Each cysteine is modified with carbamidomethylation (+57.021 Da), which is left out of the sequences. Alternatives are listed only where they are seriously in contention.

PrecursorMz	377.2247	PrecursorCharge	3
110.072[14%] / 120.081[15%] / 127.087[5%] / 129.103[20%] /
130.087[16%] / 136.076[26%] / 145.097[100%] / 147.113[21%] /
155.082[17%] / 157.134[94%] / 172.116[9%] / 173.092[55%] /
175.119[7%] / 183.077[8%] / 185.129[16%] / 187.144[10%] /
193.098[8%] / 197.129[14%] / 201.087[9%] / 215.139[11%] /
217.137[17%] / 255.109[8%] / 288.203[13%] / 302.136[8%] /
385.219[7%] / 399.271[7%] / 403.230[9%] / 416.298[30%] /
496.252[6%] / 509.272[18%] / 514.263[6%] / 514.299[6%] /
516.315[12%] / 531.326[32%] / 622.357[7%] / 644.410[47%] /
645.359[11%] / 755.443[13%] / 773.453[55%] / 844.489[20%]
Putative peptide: ALTAEIDRLK (high)
Mods: none
Calculated mass: 1128.6503 Da
Mass error: +1.8 ppm
Matched intensity: 77%
Bond coverage: 7 of 9
Source protein: Arginine--tRNA ligase, cytoplasmic (Rars1, Q9D0I9)
Residues: 21-30
Neutral mass: 1128.652 Da
Order not shown by the fragments: A1-L2, R8-L9
Assigned peaks: y1 +K (147.113) | y3 +RL (416.298) | y4 +D (531.326) | y5 +I (644.410) | y6 +E (773.453) | y7 +A (844.489) | b2 +AL (185.129) | y1-H2O (129.103) | y1-NH3 (130.087) | y3-NH3 (399.271) | y4-NH3 (514.299) | y6-H2O (755.443) | a2 (157.134) | int TA-CO (145.097) | int TA-H2O (155.082) | int TA (173.092) | int AE-H2O (183.077) | int LT-CO (187.144) | int LT-H2O (197.129) | int AE (201.087) | int LT (215.139) | int TAE (302.136) | int IDR (385.219) | int EIDR (514.263)

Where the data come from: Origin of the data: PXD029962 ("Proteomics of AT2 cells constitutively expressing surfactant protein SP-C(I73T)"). The sample material stems from Mus musculus. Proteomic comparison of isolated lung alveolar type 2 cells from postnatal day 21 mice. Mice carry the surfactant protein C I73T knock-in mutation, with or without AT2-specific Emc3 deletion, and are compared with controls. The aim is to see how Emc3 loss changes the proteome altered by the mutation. The peptides result from digestion with trypsin. Mass spectrometer Q Exactive HF, fragmentation HCD.